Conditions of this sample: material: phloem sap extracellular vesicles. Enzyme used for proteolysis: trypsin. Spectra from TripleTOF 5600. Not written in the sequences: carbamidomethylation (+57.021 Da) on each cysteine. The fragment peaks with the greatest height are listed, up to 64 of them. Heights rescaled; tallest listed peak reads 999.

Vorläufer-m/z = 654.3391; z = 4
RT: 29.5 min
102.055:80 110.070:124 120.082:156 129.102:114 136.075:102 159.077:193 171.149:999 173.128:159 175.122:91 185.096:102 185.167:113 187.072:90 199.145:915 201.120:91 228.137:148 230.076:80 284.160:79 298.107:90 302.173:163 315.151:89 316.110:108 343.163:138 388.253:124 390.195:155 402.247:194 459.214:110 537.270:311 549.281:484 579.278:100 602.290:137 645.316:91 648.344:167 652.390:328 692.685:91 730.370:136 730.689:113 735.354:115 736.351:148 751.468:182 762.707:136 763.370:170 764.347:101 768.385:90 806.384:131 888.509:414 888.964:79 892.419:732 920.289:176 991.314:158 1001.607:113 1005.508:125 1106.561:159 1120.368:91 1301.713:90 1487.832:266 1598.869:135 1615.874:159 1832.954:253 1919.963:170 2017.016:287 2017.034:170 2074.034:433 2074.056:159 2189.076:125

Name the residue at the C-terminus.
Arginine, written R.

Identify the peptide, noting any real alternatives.
VVINDGPSGCQSVYHLHVHLLGGR 0.99

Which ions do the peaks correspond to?
  110.070 H immonium
  136.075 Y immonium
  171.149 a2
  175.122 y1
  199.145 b2
  228.137 int(IN)
  343.163 int(IND)
  402.247 y4
  652.390 y6
  730.370 y20+++
  751.468 y7
  768.385 y21+++
  888.509 y8
  1001.607 y9
  1301.713 y11
  1487.832 y13
  1598.869 y14-NH3
  1615.874 y14
  1832.954 y16
  1919.963 y17
  2017.016 y18
  2074.034 y19
  2189.076 y20